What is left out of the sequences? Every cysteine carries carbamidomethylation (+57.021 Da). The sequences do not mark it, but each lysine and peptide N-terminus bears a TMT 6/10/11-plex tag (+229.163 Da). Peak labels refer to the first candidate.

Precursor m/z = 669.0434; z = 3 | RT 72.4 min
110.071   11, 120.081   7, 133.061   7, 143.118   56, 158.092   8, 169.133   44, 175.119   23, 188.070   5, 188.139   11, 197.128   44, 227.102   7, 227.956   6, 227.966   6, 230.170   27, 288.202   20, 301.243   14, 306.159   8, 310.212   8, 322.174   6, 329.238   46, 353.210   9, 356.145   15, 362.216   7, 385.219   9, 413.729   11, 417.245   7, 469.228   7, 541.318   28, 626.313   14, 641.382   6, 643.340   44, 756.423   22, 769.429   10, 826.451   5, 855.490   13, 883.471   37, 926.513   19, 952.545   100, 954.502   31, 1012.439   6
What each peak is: y1 175.119 | y2 288.202 | y3 417.245 | y5 643.340 | y5++ 322.174 | y6 756.423 | y7 855.490 | y8 952.545 | b1 329.238 | b3 541.318 | b5 769.429 | b6 826.451 | b7 883.471 | b8 954.502 | y1-NH3 158.092 | y5-NH3 626.313 | a1 301.243 | a8 926.513 | VP-CO internal 169.133 | VP internal 197.128 | PE internal 227.102 | PVL internal 310.212 | PEE internal 356.145 | LPEE internal 469.228 | intact tag 230.170
Possible sequences: {"VPDEVGGAVPVLPEEIR": "confident"}
Modifications: only the fixed ones; Molecular formula: C87[13C]4H150N21[15N]O28; Theoretical neutral mass: 2004.1094 Da; Error: -0.5 ppm; Backbone bonds with an ion: 13 of 16; From protein: BRWD3 (BRWD3, Q9VC96); Precursor neutral mass: 2004.108 Da

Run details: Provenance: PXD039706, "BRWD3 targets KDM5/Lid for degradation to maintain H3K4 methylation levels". In terms of species, the sample is from Drosophila melanogaster. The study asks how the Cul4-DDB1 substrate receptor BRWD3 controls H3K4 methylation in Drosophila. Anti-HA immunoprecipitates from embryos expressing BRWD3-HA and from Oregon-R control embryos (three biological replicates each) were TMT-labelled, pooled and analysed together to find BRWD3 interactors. Sample details: material: embryos; time: 18-24 h after egg laying; extract: anti-HA immunoprecipitation; mixed conditions: BRWD3-HA IP and Oregon-R control IP, 3 replicates each. Protease used: trypsin. The peptide ions were fragmented by HCD; the mass spectrometer was Orbitrap Fusion.